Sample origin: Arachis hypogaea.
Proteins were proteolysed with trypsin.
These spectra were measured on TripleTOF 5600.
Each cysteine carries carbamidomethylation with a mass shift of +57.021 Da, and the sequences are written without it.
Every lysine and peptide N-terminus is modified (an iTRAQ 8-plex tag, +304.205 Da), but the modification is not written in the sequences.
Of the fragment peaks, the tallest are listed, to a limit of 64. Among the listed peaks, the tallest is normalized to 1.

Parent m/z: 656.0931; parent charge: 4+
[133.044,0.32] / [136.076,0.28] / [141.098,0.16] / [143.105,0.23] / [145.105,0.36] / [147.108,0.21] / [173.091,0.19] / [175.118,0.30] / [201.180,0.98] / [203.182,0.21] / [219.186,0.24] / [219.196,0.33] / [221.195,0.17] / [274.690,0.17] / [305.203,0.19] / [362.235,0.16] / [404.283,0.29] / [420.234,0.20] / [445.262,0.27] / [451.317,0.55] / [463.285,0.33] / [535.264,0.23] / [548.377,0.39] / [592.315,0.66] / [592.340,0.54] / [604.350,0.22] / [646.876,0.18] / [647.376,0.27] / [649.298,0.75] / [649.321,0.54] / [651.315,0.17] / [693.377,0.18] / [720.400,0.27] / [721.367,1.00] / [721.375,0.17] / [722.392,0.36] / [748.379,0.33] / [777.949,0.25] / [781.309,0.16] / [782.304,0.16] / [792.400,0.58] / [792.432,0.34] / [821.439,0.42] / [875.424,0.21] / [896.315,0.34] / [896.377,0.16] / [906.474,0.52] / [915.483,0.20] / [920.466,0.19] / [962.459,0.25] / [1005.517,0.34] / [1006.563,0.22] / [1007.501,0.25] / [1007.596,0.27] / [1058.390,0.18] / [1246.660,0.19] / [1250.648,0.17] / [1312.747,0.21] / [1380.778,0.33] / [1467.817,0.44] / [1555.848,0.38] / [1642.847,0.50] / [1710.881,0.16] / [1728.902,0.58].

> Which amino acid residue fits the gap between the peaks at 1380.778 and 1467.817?
Subtraction gives 87.039, which matches the residue mass of serine (S) (87.032).

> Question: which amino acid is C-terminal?
Lysine, i.e. K.

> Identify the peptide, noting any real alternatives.
#1 GTEEATSSSSSYRPIESPK (prob. 0.99)

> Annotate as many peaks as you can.
m/z 721.37: b(4)
m/z 592.32: b(3)
m/z 792.40: b(5)
m/z 1728.90: y(13)
m/z 451.32: y(1)
m/z 906.47: y(14)-H2O++
m/z 1467.82: y(10)
m/z 821.44: y(12)++
m/z 548.38: y(2)
m/z 1380.78: y(9)
m/z 463.29: b(2)
m/z 136.08: imm(Y)
m/z 647.38: y(8)++
m/z 962.46: b(7)-H2O
m/z 875.42: b(6)-H2O
m/z 915.48: y(14)++
m/z 920.47: b(15)-H2O++
m/z 274.69: y(2)++
m/z 1710.88: y(13)-H2O
m/z 362.24: b(1)

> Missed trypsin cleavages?
No missed cleavages.

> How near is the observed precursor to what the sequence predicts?
The calculated value is m/z 656.0933, and the resulting error is -0.3 ppm.

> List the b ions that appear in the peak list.
b1, b2, b3, b4 and b5.

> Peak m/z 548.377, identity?
The peak at m/z 548.377 is the ion y(2), which here means the last 2 residues (PK), charge 1+.